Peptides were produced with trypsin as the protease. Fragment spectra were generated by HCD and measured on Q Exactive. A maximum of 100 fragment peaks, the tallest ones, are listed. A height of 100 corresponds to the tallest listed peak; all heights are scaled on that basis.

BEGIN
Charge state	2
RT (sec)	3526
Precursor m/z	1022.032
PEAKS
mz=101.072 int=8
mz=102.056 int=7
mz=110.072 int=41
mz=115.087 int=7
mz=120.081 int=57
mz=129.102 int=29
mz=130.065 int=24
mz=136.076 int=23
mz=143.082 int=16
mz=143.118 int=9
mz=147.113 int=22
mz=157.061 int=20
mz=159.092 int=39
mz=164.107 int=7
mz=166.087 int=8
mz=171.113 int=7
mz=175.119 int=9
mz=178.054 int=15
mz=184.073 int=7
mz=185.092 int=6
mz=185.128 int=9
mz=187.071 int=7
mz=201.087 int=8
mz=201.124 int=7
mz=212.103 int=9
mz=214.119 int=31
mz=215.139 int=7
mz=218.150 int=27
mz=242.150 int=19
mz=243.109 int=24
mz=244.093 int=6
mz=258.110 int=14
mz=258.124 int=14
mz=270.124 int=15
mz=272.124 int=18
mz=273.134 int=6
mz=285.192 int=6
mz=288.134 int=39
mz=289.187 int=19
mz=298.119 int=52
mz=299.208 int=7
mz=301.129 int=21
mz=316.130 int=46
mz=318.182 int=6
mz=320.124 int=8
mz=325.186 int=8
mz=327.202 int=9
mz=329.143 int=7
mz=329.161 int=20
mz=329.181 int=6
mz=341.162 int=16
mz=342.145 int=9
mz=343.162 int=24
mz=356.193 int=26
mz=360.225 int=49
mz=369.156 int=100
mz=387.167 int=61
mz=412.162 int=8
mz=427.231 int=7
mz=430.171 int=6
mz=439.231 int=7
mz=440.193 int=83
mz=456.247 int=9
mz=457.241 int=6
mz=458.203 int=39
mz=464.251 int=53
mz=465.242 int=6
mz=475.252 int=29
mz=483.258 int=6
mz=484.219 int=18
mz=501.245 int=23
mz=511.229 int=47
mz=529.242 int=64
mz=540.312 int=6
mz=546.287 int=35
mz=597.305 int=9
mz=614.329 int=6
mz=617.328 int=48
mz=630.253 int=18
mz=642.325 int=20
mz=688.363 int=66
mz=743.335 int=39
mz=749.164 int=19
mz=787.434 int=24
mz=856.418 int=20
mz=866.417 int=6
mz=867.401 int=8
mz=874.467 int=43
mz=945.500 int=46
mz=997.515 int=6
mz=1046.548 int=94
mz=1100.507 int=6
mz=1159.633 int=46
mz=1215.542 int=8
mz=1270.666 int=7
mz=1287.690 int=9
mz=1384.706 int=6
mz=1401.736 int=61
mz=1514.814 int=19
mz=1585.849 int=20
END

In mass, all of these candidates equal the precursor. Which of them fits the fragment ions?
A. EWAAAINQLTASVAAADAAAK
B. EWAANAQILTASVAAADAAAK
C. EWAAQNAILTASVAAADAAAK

(A)

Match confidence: confident
Peak annotations:
101.072 Q immonium
102.056 a1
115.087 int AA-CO
129.102 y1-H2O
143.082 int AA
143.118 int VA-CO
147.113 y1
159.092 W immonium
171.113 int VA
185.128 int AI
187.071 int AD
201.124 y2-NH3
214.119 int AAA
215.139 int LT
218.150 y2
242.150 int QL
243.109 int NQ
258.110 int AAD
258.124 int WA
288.134 a2
289.187 y3
298.119 b2-H2O
316.130 b2
327.202 int AAAI
329.161 int WAA
329.181 int ASVA
356.193 int INQ
360.225 y4
369.156 b3-H2O
387.167 b3
427.231 int AINQ
440.193 b4-H2O
457.241 y5-H2O
458.203 b4
464.251 y11-H2O²⁺
475.252 y5
501.245 a5
511.229 b5-H2O
529.242 b5
546.287 y6
614.329 a6
617.328 y7
642.325 b6
688.363 y8
787.434 y9
866.417 b8-H2O
867.401 b8-NH3
874.467 y10
945.500 y11
997.515 b9
1046.548 y12
1159.633 y13
1270.666 y14-NH3
1287.690 y14
1384.706 y15-NH3
1401.736 y15
1514.814 y16
1585.849 y17